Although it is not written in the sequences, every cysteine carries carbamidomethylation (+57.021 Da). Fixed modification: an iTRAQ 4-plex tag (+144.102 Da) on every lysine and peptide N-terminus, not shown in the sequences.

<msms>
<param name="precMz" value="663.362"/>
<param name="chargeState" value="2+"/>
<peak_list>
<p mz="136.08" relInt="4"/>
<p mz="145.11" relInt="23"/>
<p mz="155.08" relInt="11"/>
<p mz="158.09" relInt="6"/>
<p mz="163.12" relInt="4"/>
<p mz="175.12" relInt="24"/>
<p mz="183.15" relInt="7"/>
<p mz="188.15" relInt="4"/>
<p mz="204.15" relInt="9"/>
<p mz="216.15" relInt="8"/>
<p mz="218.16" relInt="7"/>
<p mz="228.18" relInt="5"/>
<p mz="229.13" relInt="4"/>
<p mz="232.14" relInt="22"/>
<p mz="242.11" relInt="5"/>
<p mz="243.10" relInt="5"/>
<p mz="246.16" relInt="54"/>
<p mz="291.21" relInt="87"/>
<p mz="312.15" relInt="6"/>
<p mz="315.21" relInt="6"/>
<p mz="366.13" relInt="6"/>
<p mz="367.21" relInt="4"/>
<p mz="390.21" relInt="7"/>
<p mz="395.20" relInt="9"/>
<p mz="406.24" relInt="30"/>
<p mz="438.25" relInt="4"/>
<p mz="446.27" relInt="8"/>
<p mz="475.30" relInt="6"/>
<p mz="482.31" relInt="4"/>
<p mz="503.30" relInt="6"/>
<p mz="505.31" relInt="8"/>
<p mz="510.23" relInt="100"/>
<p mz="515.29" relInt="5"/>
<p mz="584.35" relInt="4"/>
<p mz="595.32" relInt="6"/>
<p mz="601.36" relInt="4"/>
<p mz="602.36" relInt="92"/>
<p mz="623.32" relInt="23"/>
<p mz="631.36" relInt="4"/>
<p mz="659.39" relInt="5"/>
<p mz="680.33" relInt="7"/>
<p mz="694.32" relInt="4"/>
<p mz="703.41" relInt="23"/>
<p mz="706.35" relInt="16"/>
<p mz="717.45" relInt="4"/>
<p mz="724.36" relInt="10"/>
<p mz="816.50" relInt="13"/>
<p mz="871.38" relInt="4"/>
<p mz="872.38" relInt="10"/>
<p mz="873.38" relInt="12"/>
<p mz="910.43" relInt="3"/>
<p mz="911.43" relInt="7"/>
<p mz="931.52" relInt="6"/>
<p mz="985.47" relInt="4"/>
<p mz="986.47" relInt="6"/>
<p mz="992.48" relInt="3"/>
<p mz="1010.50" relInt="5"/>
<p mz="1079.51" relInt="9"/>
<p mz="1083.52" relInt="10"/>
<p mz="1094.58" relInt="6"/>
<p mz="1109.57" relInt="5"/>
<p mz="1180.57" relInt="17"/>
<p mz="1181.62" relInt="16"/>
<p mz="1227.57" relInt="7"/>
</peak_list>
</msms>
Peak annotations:
291.21: y1
406.24: y2
505.31: y3
602.36: y4
703.41: y5
816.50: y6
931.52: y7
1094.58: y8
232.14: b1
395.20: b2
510.23: b3
623.32: b4
724.36: b5
584.35: y4-H2O
706.35: b5-H2O
204.15: a1
367.21: a2
595.32: a4
312.15: PVD internal
136.08: imm. Y
145.11: intact tag
Match: SYDLTPVDK (99%)
Elemental formula: C54[13C]6H96N12[15N]2O19; Calculated monoisotopic mass: 1324.7118 Da; Protein: Sec1 family domain-containing protein 1 (Scfd1, Q8BRF7); Location: 313-321; Taxon: Mus musculus

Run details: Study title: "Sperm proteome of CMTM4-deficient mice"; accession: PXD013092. Organism of origin: Mus musculus. Sample conditions: material: sperm; itraq mix: Cmtm4 knockout and wild type. The digest was prepared with trypsin. Instrument | Q Exactive.